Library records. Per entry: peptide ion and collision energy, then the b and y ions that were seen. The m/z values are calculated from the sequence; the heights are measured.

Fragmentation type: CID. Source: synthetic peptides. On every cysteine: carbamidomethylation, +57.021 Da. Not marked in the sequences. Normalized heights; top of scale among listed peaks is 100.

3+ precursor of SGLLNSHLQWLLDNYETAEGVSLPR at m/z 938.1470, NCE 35
272.172 10 y(2)
385.256 24 y(3)
472.288 50 y(4)
529.777 1 y(10) 2+
568.796 3 b(10) 2+
571.356 10 y(5)
572.304 3 b(6)
611.309 2 y(11) 2+
625.338 6 b(11) 2+
628.378 39 y(6)
668.331 2 y(12) 2+
681.880 6 b(12) 2+
709.363 2 b(7)
739.394 4 b(13) 2+
757.420 34 y(7)
782.386 4 y(14) 2+
796.415 7 b(14) 2+
822.447 8 b(8)
828.457 21 y(8)
838.928 2 y(15) 2+
877.947 49 b(15) 2+
929.505 20 y(9)
950.505 8 b(9)
992.992 9 b(17) 2+
995.997 2 y(17) 2+
1028.510 21 b(18) 2+
1052.539 3 y(18) 2+
1058.548 34 y(10)
1093.032 47 b(19) 2+
1121.069 2 y(19) 2+
1121.542 16 b(20) 2+
1136.585 10 b(10)
1164.585 5 y(20) 2+
1171.077 100 b(21) 2+
1214.593 84 b(22) 2+
1221.611 8 y(11)
1249.669 11 b(11)
1271.135 59 b(23) 2+
1278.148 2 y(22) 2+
1319.661 2 b(24) 2+
1334.690 3 y(23) 2+
1335.654 4 y(12)
1362.753 7 b(12)
1450.681 6 y(13)
1477.780 4 b(13)
1563.765 2 y(14)
1591.823 1 b(14)

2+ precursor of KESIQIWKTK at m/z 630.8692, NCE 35
248.160 22 y(2)
258.145 19 b(2)
338.213 3 y(5) 2+
345.177 8 b(3)
376.255 17 y(3)
402.242 8 y(6) 2+
443.245 11 b(7) 2+
458.261 22 b(4)
458.784 8 y(7) 2+
502.300 31 y(8) 2+
507.293 3 b(8) 2+
557.816 61 b(9) 2+
562.335 50 y(4)
566.822 100 y(9) 2+
586.320 33 b(5)
675.419 25 y(5)
699.404 31 b(6)
803.477 33 y(6)
885.483 36 b(7)
916.561 14 y(7)
1003.594 69 y(8)
1013.578 58 b(8)
1114.625 22 b(9)
1132.636 64 y(9)

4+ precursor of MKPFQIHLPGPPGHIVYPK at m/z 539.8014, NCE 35
260.143 3 b(2)
387.885 2 y(11) 3+
441.736 1 b(7) 2+
471.266 1 y(13) 3+
498.278 6 b(8) 2+
504.264 6 b(4)
506.297 4 y(4)
508.961 2 y(14) 3+
513.275 6 b(14) 3+
532.798 2 y(10) 2+
581.324 12 y(11) 2+
583.992 1 b(16) 3+
600.670 2 y(16) 3+
619.381 2 y(5)
623.842 2 b(11) 2+
632.323 2 b(5)
633.021 100 y(17) 3+
637.866 3 y(12) 2+
638.347 4 b(17) 3+
670.698 2 b(18) 3+
675.719 3 y(18) 3+
700.879 1 b(13) 2+
706.396 2 y(13) 2+
745.407 1 b(6)
762.938 1 y(14) 2+
826.967 2 y(15) 2+
910.515 1 y(8)

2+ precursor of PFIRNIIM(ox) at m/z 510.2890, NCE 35
166.053 44 y(1)
245.128 15 b(2)
279.137 27 y(2)
358.213 6 b(3)
371.224 29 b(6) 2+
388.228 4 y(6) 2+
392.221 6 y(3)
427.766 29 b(7) 2+
461.763 8 y(7) 2+
628.357 6 b(5)
662.365 12 y(5)
741.441 40 b(6)
775.449 33 y(6)
854.525 100 b(7)
922.518 6 y(7)

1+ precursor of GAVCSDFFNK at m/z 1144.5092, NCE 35
388.165 2 b(4)
408.224 25 y(3)
475.197 8 b(5)
555.293 100 y(4)
590.224 14 b(6)
670.320 26 y(5)
737.292 42 b(7)
757.352 37 y(6)
884.361 50 b(8)
917.382 66 y(7)
998.404 25 b(9)
1016.451 60 y(8)
1087.488 6 y(9)